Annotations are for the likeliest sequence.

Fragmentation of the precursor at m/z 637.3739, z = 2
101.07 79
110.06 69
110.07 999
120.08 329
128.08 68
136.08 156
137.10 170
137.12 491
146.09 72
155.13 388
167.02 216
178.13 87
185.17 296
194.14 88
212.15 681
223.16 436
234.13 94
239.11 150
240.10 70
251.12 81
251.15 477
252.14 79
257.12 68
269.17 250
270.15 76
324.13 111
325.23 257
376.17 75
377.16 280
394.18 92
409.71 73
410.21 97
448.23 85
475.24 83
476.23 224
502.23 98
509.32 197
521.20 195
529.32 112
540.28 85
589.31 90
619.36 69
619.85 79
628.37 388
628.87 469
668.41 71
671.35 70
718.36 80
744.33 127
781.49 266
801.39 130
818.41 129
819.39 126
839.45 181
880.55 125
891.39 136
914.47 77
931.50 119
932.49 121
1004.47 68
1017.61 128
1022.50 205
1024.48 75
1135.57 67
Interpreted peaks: y_1 (155.13), y_2 (212.15), y_3 (325.23), y_6 (668.41), y_7 (781.49), y_8 (880.55), y_9 (1017.61), y_9++ (509.32), b_2 (257.12), b_3 (394.18), y_1-H2O (137.12), y_2-H2O (194.14), b_2-H2O (239.11), b_2-NH3 (240.10), b_3-H2O (376.17), b_3-NH3 (377.16), b_4-H2O (475.24), b_4-NH3 (476.23), b_5-NH3 (589.31), b_6-NH3 (718.36), b_7-H2O (818.41), b_7-H2O++ (409.71), b_8-H2O (931.50), b_8-NH3 (932.49), a_1 (101.07), precursor-H2O++ (628.37), precursor-NH3++ (628.87), imm(H) (110.07)
Proposed peptides:
#1 QQHVIETLIGK[Label:13C(6)15N(2)]	near certain, 99%
PTMs: a heavy SILAC label on K11 | Calculated monoisotopic mass: 1272.7281 Da | Error: +4.0 ppm | Share of listed intensity explained: 55% | Backbone bonds with an ion: 7 of 10 | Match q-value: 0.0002 | Protein's organism: Homo sapiens

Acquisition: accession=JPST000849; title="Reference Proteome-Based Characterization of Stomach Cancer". This one is from Homo sapiens. Sample details: strain: SNU-16; material: cells; health: stomach cancer; fraction: fraction 6. The proteins underwent trypsin digestion. For these measurements the instrument was Q Exactive and fragmentation was done by HCD.